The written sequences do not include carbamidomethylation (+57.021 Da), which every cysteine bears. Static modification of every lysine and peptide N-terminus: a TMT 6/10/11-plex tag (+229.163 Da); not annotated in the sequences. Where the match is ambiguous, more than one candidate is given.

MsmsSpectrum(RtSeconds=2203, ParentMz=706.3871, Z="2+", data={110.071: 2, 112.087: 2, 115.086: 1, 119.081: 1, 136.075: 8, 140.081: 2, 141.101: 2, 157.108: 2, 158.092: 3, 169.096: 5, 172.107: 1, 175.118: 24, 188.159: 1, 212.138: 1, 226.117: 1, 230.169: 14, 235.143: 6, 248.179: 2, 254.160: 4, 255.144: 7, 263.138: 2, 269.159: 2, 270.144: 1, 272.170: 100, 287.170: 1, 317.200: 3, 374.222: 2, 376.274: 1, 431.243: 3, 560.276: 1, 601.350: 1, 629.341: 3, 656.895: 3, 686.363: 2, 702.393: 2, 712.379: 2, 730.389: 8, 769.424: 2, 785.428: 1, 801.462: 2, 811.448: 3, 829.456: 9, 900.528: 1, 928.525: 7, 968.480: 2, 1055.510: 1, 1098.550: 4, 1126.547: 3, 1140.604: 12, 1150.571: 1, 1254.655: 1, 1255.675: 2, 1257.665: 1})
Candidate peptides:
1. SGGPTTVVPDPR - 0.99
PTMs: only the fixed ones
Monoisotopic mass: 1410.7670 Da
Bonds covered: 9 of 11
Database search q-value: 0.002
Neutral mass: 1410.760 Da
Assigned peaks: immonium R-17 (112.087) | y1-18 (157.108) | y1-17 (158.092) | y1 (175.118) | whole tag (230.169) | y2-18 (254.160) | y2-17 (255.144) | y2 (272.170) | b1 (317.200) | b2 (374.222) | b3 (431.243) | a5 (601.350) | b5 (629.341) | a6 (702.393) | b6-18 (712.379) | b6 (730.389) | a7 (801.462) | b7-18 (811.448) | b7 (829.456) | a8 (900.528) | b8 (928.525) | b10 (1140.604)

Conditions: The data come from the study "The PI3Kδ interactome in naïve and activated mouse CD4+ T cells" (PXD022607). organism=Mus musculus. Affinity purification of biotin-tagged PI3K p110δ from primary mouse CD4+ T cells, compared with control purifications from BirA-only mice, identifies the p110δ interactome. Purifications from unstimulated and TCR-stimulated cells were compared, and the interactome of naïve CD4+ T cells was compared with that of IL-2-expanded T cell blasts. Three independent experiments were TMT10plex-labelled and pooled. Conditions of this sample: material: CD4+ T cell blasts; extract: streptavidin affinity purification; mixed: p110δ-AviTag vs control pull-down, unstimulated vs TCR-stimulated. The proteins had been digested by trypsin. Instrument used: Q Exactive Plus. Fragmentation used: HCD.